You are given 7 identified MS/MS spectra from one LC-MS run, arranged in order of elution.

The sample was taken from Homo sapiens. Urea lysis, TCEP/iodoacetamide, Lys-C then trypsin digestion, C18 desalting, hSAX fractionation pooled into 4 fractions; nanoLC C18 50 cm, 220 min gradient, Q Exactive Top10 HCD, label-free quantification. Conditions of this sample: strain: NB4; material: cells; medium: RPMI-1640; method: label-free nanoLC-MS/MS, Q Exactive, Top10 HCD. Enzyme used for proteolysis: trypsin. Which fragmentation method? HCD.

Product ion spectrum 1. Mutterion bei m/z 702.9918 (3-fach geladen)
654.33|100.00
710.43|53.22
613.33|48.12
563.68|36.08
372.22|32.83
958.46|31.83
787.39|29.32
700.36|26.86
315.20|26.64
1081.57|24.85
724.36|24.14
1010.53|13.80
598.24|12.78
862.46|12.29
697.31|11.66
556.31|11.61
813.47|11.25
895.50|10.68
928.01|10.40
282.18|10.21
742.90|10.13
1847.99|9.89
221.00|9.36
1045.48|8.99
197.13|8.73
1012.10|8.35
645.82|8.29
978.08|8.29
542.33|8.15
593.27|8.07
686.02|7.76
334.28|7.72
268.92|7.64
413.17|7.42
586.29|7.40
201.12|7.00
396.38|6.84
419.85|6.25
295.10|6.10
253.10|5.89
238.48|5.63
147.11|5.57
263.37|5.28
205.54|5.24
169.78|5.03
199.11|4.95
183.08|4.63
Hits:
#1 LSVSSNDTQESGNSSGPSPGAK via the M+1 peak: highly likely, 90%
Peak labels: 613.33 [y7] | 372.22 [y4] | 958.46 [y11] | 787.39 [y9] | 700.36 [y8] | 556.31 [y6] | 282.18 [b3-H2O] | 1045.48 [y12] | 201.12 [b2] | 147.11 [y1]

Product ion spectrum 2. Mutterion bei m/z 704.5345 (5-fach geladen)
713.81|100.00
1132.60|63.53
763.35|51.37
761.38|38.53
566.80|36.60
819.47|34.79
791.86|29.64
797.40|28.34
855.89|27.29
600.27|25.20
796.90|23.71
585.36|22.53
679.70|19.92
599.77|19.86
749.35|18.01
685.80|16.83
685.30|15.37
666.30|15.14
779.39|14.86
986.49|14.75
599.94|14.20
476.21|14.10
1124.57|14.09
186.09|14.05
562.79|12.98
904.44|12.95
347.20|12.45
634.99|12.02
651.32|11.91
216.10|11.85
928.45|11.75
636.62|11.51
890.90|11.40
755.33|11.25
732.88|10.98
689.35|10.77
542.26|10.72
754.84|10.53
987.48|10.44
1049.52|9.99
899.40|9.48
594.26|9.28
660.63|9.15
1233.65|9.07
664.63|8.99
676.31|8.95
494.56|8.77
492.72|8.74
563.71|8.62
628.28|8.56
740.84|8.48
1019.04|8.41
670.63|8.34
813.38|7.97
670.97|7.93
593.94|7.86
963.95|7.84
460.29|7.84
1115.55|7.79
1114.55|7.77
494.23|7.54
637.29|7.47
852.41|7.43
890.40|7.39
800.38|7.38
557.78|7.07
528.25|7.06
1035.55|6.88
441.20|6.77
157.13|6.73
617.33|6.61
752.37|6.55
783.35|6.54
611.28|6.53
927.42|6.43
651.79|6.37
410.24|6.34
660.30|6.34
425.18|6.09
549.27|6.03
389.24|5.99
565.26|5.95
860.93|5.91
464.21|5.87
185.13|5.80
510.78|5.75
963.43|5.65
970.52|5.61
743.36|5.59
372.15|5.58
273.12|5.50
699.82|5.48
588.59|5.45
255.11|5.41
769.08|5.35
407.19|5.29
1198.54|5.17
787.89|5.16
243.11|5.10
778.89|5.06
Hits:
#1 NRGSGFGHNGVDGNGVGQSQAGSGSTPSEPHPVLEK via the M+1 peak: highly likely, 90%
Peak labels: 713.81 [b15++] | 1132.60 [y10] | 763.35 [b16++] | 761.38 [y15++] | 566.80 [y10++] | 819.47 [y7] | 791.86 [b17++] | 797.40 [y16++ isotope] | 855.89 [b18++] | 600.27 [b19+++ isotope] | 796.90 [y16++] | 585.36 [y5] | 599.77 [b12++] | 685.80 [b14++ isotope] | 685.30 [b14++] | 666.30 [b21+++] | 599.94 [b19+++] | 476.21 [b15+++] | 186.09 [internal GQ] | 904.44 [y18++] | 216.10 [internal QS] | 890.90 [b19-H2O++ isotope] | 755.33 [b16-NH3++ isotope] | 732.88 [y14++] | 689.35 [y13++] | 542.26 [b11++] | 754.84 [b16-NH3++] | 899.40 [b19++] | 1233.65 [y11] | 676.31 [b7] | 492.72 [b10++] | 628.28 [b13++] | 813.38 [b8] | 852.41 [y17-NH3++] | 890.40 [b19-H2O++] | 1035.55 [y9] | 617.33 [y11++] | 752.37 [y15-H2O++] | 783.35 [b17-NH3++] | 927.42 [b9] | 410.24 [y7++] | 389.24 [y3] | 860.93 [y17++] | 464.21 [b9++] | 963.43 [b20++] | 273.12 [internal GQS] | 255.11 [internal GQS-H2O] | 407.19 [b8++] | 1198.54 [b12] | 787.89 [y16-H2O++]

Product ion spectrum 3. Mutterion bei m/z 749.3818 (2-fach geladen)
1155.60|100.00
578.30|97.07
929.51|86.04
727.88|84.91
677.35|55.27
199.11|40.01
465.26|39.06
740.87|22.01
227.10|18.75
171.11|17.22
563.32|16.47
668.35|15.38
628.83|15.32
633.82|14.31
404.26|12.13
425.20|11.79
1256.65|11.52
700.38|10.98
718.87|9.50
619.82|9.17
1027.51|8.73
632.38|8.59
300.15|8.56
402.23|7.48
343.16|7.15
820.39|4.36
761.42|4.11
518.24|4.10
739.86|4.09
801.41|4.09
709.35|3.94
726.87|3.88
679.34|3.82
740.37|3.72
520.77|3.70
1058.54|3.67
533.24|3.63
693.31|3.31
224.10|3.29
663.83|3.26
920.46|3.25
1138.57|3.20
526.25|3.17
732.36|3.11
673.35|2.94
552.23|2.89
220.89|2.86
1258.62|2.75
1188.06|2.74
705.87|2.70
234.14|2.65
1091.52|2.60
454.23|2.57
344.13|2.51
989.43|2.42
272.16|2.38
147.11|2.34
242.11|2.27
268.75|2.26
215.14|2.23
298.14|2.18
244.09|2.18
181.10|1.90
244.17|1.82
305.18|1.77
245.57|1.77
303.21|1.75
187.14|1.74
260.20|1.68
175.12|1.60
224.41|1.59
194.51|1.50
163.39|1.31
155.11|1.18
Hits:
#1 (+43.01)-TPTPEPAEVETRK: almost certain, 99%
Peak labels: 1155.60 [y10] | 578.30 [y10++] | 929.51 [y8] | 677.35 [y12++] | 199.11 [internal PT] | 465.26 [y8++] | 740.87 [prec-NH3++] | 227.10 [internal PE] | 171.11 [internal PT-CO] | 668.35 [y12-H2O++] | 628.83 [y11++] | 404.26 [y3] | 425.20 [internal PTPE] | 1256.65 [y11] | 619.82 [y11-H2O++] | 632.38 [y5] | 300.15 [internal AEV] | 343.16 [b3] | 761.42 [y6] | 740.37 [prec-H2O++] | 520.77 [y9-H2O++] | 1058.54 [y9] | 224.10 [b2-H2O] | 1138.57 [y10-NH3] | 526.25 [internal PAEVE] | 147.11 [y1] | 242.11 [b2] | 298.14 [internal EPA] | 181.10 [internal PT-H2O] | 303.21 [y2]

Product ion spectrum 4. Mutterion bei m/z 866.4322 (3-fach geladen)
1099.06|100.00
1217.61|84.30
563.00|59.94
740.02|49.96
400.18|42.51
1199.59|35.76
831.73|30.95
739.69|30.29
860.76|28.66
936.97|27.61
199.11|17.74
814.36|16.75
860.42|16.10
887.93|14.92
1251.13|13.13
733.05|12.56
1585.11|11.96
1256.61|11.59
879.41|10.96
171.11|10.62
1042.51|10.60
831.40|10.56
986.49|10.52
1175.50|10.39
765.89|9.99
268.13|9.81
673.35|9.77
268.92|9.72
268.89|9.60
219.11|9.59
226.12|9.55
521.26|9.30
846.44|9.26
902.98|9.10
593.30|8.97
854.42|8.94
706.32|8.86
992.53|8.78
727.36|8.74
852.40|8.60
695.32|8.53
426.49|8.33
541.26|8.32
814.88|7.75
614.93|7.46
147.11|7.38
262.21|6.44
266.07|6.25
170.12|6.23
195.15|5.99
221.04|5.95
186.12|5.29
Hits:
#1 PTSNPQVVNEGGAKPELASQATEGSK via the M+1 peak: highly likely, 90%
Peak labels: 1099.06 [y22++] | 1217.61 [y12] | 400.18 [b4] | 1199.59 [y24++] | 936.97 [y19++] | 199.11 [b2] | 860.42 [prec-NH3+++] | 171.11 [a2] | 765.89 [y16++] | 268.13 [b3-H2O] | 673.35 [y13++] | 226.12 [internal PQ] | 521.26 [y5] | 147.11 [y1]

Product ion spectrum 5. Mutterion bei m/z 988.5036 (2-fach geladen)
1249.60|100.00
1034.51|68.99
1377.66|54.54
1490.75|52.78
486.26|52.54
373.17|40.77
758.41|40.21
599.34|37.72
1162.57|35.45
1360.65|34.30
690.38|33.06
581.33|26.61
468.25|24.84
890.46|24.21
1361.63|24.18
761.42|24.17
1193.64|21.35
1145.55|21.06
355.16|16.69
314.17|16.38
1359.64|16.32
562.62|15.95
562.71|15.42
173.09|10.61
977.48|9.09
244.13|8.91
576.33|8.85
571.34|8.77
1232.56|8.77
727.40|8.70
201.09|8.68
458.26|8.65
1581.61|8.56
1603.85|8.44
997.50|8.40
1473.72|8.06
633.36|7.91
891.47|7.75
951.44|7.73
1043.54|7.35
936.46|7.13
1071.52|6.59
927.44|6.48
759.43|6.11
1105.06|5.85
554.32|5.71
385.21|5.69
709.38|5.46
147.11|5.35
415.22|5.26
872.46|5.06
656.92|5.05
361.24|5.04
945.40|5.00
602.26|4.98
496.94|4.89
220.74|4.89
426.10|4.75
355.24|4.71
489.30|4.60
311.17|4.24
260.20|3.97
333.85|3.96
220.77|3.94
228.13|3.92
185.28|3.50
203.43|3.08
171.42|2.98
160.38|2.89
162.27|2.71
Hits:
#1 TAAELLQSQGSQ(+0.98)AGGSQTLK: almost certain, 99%
Peak labels: 1249.60 [y13] | 1034.51 [y11] | 1377.66 [y14] | 1490.75 [y15] | 486.26 [b5] | 373.17 [b4] | 599.34 [b6] | 1162.57 [y12] | 690.38 [y7] | 581.33 [b6-H2O] | 468.25 [b5-H2O] | 890.46 [y9] | 761.42 [y8] | 1145.55 [y12-NH3] | 355.16 [b4-H2O] | 314.17 [internal AEL] | 1359.64 [y14-H2O] | 173.09 [b2] | 977.48 [y10] | 244.13 [b3] | 576.33 [y5] | 571.34 [a6] | 1232.56 [y13-NH3] | 727.40 [b7] | 201.09 [internal AE] | 458.26 [a5] | 1603.85 [y16] | 1473.72 [y15-NH3] | 633.36 [y6] | 385.21 [internal AAEL] | 709.38 [b7-H2O] | 147.11 [y1] | 361.24 [y3] | 489.30 [y4] | 260.20 [y2]

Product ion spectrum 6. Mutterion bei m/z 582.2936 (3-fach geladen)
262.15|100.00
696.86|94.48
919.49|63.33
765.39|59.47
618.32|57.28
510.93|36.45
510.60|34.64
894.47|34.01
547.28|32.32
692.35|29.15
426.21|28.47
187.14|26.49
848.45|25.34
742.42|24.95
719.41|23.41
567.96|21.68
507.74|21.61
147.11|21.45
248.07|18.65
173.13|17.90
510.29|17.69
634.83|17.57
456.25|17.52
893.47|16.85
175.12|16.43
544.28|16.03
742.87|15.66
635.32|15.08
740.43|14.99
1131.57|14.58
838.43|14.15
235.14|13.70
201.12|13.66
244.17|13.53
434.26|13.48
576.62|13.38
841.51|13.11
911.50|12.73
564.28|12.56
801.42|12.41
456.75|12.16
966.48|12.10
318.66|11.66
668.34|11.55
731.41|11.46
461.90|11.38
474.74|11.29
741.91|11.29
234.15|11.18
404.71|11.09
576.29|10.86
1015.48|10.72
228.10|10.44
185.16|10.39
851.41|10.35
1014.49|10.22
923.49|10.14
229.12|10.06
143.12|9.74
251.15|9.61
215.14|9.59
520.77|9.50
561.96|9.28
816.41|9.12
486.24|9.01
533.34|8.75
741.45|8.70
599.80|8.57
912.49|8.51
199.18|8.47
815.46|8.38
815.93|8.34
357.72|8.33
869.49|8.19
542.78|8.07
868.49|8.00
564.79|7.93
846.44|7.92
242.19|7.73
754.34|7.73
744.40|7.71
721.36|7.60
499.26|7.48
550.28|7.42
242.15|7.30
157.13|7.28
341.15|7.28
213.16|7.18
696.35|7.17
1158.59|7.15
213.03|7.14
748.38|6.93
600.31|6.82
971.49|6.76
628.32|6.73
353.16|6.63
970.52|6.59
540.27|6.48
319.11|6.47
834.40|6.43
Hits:
#1 (+43.01)-ATHGGRIDYIAGLDSR: almost certain, 99%
Peak labels: 262.15 [y2] | 696.86 [y13++] | 765.39 [y14++] | 618.32 [y6] | 510.93 [y14+++ isotope] | 510.60 [y14+++] | 894.47 [y8] | 547.28 [y5] | 426.21 [b8++] | 507.74 [b9++] | 175.12 [y1] | 544.28 [y15+++] | 576.62 [prec-NH3+++] | 564.28 [b10++] | 576.29 [prec-H2O+++] | 851.41 [b8] | 599.80 [b11++] | 242.15 [internal IAG] | 600.31 [y6-H2O] | 353.16 [b3]

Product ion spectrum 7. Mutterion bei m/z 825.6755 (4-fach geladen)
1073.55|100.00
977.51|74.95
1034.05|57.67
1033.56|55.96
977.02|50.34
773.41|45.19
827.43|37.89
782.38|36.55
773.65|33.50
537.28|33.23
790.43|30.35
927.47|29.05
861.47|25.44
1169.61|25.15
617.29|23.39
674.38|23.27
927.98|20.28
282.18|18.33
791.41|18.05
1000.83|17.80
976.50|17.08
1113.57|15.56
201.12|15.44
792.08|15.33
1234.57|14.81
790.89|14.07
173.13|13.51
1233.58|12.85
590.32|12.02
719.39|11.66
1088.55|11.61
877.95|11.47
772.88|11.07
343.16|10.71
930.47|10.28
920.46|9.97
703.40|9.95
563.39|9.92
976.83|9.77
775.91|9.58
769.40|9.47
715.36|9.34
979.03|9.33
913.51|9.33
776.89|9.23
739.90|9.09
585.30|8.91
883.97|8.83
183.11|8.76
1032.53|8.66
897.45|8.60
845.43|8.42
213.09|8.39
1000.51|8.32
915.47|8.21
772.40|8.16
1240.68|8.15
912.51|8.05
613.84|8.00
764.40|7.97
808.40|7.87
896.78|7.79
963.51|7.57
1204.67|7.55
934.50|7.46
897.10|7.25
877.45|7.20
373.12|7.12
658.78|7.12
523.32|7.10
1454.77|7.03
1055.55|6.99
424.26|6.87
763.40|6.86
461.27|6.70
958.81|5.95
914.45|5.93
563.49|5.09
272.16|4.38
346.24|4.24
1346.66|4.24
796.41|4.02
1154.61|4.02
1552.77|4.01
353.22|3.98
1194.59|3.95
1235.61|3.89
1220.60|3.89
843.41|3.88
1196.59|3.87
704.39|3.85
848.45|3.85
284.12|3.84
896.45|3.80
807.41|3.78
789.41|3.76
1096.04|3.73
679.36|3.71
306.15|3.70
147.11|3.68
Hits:
#1 VTVAGLAGKDPVQC(+57.02)SRDVVIC(+57.02)PDASLEDAKK via the M+1 peak: highly likely, 90%
Peak labels: 1073.55 [y10] | 977.51 [y9 isotope] | 1033.56 [b20++] | 977.02 [b19++] | 773.41 [y7-NH3] | 537.28 [y10++] | 790.43 [y7] | 927.47 [b18++] | 861.47 [y8] | 617.29 [y11++] | 282.18 [b3-H2O] | 976.50 [y9] | 1113.57 [b21++] | 201.12 [b2] | 1234.57 [y11 isotope] | 173.13 [a2] | 1233.58 [y11] | 590.32 [y5] | 877.95 [b17++] | 703.40 [y6] | 976.83 [y27+++] | 183.11 [b2-H2O] | 213.09 [internal DP] | 1000.51 [y28+++] | 912.51 [b10] | 764.40 [y14-NH3++] | 896.78 [y24+++ isotope] | 877.45 [y23+++] | 373.12 [internal C(+57.02)PD] | 523.32 [b6-H2O] | 1055.55 [y10-H2O] | 461.27 [y4] | 272.16 [internal TVA] | 346.24 [y3] | 1346.66 [y12] | 796.41 [y21+++] | 353.22 [b4-H2O] | 284.12 [internal PDA] | 896.45 [y24+++] | 1096.04 [y19++] | 147.11 [y1]